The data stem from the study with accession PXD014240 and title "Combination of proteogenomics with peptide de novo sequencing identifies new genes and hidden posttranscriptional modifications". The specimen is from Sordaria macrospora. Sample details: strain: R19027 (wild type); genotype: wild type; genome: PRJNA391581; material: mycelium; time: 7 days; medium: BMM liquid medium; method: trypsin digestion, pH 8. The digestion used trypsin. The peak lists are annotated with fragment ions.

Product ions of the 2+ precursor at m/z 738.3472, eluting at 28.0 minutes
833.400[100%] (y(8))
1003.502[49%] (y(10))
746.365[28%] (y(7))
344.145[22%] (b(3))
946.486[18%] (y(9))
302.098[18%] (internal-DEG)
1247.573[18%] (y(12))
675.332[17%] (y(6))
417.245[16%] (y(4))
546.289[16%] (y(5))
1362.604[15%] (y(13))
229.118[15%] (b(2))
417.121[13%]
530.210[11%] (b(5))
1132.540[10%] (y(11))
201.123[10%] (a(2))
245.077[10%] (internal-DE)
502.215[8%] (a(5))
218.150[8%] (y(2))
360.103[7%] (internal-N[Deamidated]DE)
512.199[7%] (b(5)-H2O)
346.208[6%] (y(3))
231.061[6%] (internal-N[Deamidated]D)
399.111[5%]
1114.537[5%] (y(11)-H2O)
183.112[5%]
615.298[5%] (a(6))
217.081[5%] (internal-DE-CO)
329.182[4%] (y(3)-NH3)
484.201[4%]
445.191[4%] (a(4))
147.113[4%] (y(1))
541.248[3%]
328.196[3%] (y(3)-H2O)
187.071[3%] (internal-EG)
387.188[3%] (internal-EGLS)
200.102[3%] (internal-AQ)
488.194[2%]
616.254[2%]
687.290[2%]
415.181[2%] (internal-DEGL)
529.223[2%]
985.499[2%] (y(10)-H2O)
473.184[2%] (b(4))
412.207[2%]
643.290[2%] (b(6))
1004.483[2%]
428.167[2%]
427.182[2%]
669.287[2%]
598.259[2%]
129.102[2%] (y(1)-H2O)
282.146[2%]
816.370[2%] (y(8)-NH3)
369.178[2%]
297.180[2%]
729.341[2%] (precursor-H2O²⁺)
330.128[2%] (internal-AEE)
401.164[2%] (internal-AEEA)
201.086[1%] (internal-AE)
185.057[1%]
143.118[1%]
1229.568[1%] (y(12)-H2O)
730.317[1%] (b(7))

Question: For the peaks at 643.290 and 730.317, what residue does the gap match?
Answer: Gap: 87.027 | Match: serine (S) | Residue mass: 87.032

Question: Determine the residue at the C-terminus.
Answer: The residue is lysine (K).

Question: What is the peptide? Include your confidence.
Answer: IN[Deamidated]DEGLSAEEAQAK
Probability correct: 99%
Alternatives: none found

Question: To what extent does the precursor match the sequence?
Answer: We calculate m/z 738.3466, so the error is +0.8 ppm.

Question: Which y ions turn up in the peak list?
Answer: y1, y2, y3, y4, y5, y6, y7, y8, y9, y10, y11, y12 and y13.

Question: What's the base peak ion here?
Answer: m/z 833.400 = y(8); the last 8 residues (SAEEAQAK), charge 1+.